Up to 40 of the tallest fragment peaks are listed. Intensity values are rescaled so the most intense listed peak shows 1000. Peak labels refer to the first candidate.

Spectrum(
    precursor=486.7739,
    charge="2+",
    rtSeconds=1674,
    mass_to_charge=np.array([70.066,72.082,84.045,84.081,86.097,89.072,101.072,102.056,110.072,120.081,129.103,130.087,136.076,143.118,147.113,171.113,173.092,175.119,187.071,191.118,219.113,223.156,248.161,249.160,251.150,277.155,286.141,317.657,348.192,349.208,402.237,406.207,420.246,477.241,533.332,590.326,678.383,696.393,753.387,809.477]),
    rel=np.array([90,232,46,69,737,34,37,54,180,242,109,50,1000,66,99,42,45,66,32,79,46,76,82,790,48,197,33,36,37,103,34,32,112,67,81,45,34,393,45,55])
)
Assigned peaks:
y1 +K	147.113
y2 +T	248.161
y3 +T	349.208
y4 +A	420.246
y5 +L	533.332
y6 +Y	696.393
y7 +I	809.477
b2 +YI	277.155
y1-H2O	129.103
y1-NH3	130.087
y4-H2O	402.237
y6-H2O	678.383
a2	249.160
int(AT)	173.092
int(YLA)	348.192
imm K-NH3	84.081
imm L/I	86.097
imm Y	136.076
Call: YIYLATTK - almost certain
Modified residues: none; Molecular formula: C47H73N9O13; Calculated mass: 971.5328 Da; Explained intensity: 71%; Bonds covered: 7 of 7; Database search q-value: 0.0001; Source protein: Nucleotidyltransferase (GPY51_03665, A0A6L9JG28); Species: Photorhabdus laumondii

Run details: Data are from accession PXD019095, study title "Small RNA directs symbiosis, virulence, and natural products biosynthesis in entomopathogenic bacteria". This sample is of Photorhabdus laumondii origin. For digestion, trypsin was used. The measurements were made on Q Exactive.